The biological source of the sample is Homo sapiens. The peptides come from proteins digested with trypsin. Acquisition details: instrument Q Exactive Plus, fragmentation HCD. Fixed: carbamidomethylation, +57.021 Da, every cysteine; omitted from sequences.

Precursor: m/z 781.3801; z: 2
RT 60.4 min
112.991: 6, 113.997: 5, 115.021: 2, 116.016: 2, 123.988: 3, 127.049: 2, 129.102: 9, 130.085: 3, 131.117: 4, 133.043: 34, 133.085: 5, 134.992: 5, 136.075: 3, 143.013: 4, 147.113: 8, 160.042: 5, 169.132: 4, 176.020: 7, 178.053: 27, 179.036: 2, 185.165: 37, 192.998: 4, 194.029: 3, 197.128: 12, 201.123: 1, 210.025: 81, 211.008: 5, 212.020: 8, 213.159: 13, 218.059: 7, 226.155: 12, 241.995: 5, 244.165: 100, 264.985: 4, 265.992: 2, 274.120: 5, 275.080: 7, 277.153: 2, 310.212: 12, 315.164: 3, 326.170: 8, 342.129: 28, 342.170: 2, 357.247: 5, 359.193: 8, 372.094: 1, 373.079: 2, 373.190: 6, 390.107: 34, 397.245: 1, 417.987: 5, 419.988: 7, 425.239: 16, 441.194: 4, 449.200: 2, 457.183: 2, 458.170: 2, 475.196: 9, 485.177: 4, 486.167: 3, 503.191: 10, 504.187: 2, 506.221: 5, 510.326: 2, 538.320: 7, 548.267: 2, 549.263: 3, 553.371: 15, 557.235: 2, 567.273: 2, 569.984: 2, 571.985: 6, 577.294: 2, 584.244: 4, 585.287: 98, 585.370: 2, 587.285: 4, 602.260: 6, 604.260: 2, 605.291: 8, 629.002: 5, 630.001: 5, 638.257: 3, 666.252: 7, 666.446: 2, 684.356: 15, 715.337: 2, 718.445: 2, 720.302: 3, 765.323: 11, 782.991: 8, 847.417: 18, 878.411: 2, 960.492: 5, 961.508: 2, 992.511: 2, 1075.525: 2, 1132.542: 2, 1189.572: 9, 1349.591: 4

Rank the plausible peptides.
VLCGGDIYVPEDPK - secure

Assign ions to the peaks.
147.113 y1, 244.165 y2, 359.193 y3, 585.287 y5, 684.356 y6, 847.417 y7, 960.492 y8, 1075.525 y9, 1132.542 y10, 1189.572 y11, 1349.591 y12, 213.159 b2, 373.190 b3, 602.260 b6, 715.337 b7, 878.411 b8, 129.102 y1-H2O, 130.085 y1-NH3, 226.155 y2-H2O, 342.170 y3-NH3, 567.273 y5-H2O, 584.244 b6-H2O, 185.165 a2, 275.080 CGG internal, 326.170 VPE internal, 342.129 PED internal, 390.107 CGGD internal, 441.194 VPED internal, 449.200 GDIY internal, 133.043 immonium C(cam), 136.075 immonium Y

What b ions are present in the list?
b2, b3, b6, b7 and b8.

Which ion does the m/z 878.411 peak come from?
m/z 878.411 is identified as b8, representing the first 8 residues (VLCGGDIY), charge 1+.

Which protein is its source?
4-trimethylaminobutyraldehyde dehydrogenase (ALDH9A1, P49189), residues 353 to 366.

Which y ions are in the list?
y1, y2, y3, y5, y6, y7, y8, y9, y10, y11 and y12.